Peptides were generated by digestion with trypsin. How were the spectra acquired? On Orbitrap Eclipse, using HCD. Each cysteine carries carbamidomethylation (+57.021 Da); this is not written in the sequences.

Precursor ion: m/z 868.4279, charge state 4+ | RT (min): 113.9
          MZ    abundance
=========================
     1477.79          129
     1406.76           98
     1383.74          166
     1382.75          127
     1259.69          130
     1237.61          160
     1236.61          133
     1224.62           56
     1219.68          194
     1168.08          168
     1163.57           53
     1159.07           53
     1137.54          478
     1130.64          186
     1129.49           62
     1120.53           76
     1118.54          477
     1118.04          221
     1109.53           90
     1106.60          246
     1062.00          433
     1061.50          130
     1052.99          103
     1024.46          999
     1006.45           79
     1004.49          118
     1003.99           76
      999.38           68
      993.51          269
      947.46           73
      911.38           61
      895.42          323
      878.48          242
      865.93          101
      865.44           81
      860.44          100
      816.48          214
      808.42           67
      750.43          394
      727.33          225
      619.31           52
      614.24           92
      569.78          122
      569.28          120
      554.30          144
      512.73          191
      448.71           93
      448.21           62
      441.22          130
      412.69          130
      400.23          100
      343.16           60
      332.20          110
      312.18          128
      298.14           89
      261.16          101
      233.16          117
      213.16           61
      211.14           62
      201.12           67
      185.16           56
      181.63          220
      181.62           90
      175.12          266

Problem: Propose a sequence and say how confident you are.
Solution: IPGQTDDPAELVLDNYDTMYLLDQPVLEHR
Conf.: 85%
Other candidates: PIGQTDDPAELVLDNYDTMYLLDQPVLEHR 10%

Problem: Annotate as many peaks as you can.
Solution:
| m/z | ion |
|---|---|
| 175.12 | y1 |
| 185.16 | LV-CO internal |
| 211.14 | b2 |
| 213.16 | LV internal |
| 298.14 | PAE internal |
| 312.18 | y2 |
| 343.16 | LDN internal |
| 441.22 | y3 |
| 554.30 | y4 |
| 614.24 | PGQTDD internal |
| 727.33 | b7 |
| 750.43 | y6 |
| 865.44 | y14++ |
| 865.93 | y14++ isotope |
| 878.48 | y7 |
| 895.42 | b9 |
| 993.51 | y8 |
| 1003.99 | y16++ |
| 1004.49 | y16++ isotope |
| 1006.45 | b10-H2O |
| 1024.46 | b10 |
| 1052.99 | y17-NH3++ |
| 1061.50 | y17++ |
| 1106.60 | y9 |
| 1109.53 | y18-NH3++ |
| 1118.04 | y18++ |
| 1118.54 | y18++ isotope |
| 1137.54 | b11 |
| 1159.07 | y19-NH3++ |
| 1219.68 | y10 |
| 1236.61 | b12 |
| 1237.61 | b12 isotope |
| 1382.75 | y11 |
| 1383.74 | y11 isotope |